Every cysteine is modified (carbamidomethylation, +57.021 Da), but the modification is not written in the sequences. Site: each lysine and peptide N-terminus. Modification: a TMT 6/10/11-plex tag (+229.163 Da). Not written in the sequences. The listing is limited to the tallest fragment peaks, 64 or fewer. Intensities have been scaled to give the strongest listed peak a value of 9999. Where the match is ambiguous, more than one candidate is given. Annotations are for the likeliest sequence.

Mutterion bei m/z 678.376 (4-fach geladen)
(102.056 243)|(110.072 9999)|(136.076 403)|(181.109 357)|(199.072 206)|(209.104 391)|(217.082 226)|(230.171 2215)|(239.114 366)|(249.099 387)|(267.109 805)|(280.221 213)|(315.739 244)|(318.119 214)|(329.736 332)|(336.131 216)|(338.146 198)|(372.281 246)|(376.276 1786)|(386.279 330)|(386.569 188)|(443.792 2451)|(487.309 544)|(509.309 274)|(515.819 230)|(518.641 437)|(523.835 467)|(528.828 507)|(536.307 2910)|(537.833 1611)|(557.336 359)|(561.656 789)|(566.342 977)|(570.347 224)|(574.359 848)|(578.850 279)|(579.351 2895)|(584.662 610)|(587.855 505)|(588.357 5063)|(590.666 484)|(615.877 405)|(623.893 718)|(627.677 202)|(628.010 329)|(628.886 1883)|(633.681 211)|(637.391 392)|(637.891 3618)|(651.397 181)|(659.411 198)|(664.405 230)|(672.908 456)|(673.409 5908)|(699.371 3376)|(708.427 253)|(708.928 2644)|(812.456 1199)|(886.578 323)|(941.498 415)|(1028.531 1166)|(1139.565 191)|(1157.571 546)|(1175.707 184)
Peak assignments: 102.056 -> immonium E; 110.072 -> immonium H; 136.076 -> immonium Y; 181.109 -> int AH-CO; 199.072 -> int ES-H2O; 209.104 -> int AH; 217.082 -> int ES; 230.171 -> tag ion; 239.114 -> int HE-CO; 249.099 -> int HE-H2O; 267.109 -> int HE; 329.736 -> b2++; 338.146 -> int AHE; 376.276 -> y1; 386.279 -> b3++; 443.792 -> b4++; 487.309 -> b5++; 518.641 -> b11+++; 528.828 -> b6-H2O++; 536.307 -> y2; 537.833 -> b6++; 561.656 -> b12+++; 579.351 -> b7-H2O++; 588.357 -> b7++; 590.666 -> b13+++; 628.886 -> b8-H2O++; 633.681 -> b14+++; 637.891 -> b8++; 664.405 -> b9-H2O++; 673.409 -> b9++; 699.371 -> y3; 708.928 -> b10++; 812.456 -> y4; 886.578 -> b4; 941.498 -> y5; 1028.531 -> y6; 1139.565 -> y7-H2O; 1157.571 -> y7; 1175.707 -> b7
Peptide matches:
1. KALDSTTVAAHESEIYCK - confident
Chemical formula: C110[13C]12H199N26[15N]3O37S
Matched intensity: 86%
Bonds covered: 16 of 17
Protein's organism: Mus musculus
Measured neutral mass: 2709.475 Da

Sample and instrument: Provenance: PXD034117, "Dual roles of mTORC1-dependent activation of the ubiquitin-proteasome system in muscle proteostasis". The specimen is from Mus musculus. Proteomics of mouse muscle with chronic mTORC1 stimulation through muscle-specific Tsc1 deletion, with or without PKB/Akt stimulation, compared with controls. The study tests how mTORC1 drives ubiquitin-proteasome system stimulation and muscle atrophy. The digest was prepared with trypsin. Acquisition was done on Q Exactive HF.